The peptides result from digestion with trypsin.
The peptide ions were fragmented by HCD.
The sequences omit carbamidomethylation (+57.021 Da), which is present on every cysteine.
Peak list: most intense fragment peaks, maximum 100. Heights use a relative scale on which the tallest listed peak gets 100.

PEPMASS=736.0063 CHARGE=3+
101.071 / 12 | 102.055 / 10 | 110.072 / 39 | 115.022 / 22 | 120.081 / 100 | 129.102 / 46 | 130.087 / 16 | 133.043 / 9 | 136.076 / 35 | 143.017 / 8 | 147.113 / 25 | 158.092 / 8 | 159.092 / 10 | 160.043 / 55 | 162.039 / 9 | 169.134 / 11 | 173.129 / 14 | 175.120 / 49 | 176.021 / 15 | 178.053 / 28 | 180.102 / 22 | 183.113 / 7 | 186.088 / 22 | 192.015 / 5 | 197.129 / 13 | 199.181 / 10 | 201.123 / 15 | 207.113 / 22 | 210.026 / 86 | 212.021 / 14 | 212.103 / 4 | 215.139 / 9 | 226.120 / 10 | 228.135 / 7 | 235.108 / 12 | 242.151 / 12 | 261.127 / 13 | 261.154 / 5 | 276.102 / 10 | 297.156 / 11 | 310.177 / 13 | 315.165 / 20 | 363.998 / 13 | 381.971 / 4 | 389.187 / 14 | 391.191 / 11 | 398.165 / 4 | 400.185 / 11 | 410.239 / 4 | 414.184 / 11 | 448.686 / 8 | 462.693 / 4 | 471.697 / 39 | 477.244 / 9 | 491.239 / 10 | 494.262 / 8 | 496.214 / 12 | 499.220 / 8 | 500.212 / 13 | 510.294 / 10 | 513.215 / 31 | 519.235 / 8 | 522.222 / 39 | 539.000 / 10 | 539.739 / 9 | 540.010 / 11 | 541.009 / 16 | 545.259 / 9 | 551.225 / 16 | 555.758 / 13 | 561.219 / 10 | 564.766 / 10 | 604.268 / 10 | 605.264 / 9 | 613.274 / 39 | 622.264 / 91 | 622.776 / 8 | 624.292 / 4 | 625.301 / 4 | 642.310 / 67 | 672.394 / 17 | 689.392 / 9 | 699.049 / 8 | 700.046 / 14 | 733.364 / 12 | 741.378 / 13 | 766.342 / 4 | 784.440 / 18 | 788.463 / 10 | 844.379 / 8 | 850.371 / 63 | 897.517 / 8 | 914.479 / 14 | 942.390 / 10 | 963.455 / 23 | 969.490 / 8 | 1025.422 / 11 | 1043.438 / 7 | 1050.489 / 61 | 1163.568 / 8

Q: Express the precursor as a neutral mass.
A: Multiplying (m/z − 1.00728) by 3 gives a neutral mass of 2204.997 Da.

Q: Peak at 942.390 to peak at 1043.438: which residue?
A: The gap is 101.048, which matches threonine (T), residue mass 101.048.

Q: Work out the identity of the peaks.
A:
F immonium	120.08
y(5)	622.26
y(7)	850.37
y(9)	1050.49
y(1)	175.12
H immonium	110.07
b(9)++	522.22
b(11)-H2O++	613.27
b(8)++	471.70
b(9)-H2O++	513.22
y(8)	963.46
a(2)	207.11
y(4)	551.23
b(2)	235.11
y(3)	391.19
b(9)-H2O	1025.42
b(7)++	414.18
E immonium	102.06
b(8)	942.39
a(4)	491.24
C(cam) immonium	133.04
y(10)	1163.57
y(1)-NH3	158.09
b(4)	519.24
y(15)++	844.38
b(9)	1043.44
b(8)-H2O++	462.69
y(11)-NH3++	624.29

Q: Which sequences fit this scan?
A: FSFHNGHDTISLIDACSER
Estimated probability: 0.99

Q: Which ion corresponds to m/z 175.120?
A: m/z 175.120: y(1), the last residue (R), charge 1+.

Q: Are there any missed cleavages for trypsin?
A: There are none.

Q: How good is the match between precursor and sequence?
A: Theoretical m/z = 736.0042, thus error = +2.8 ppm.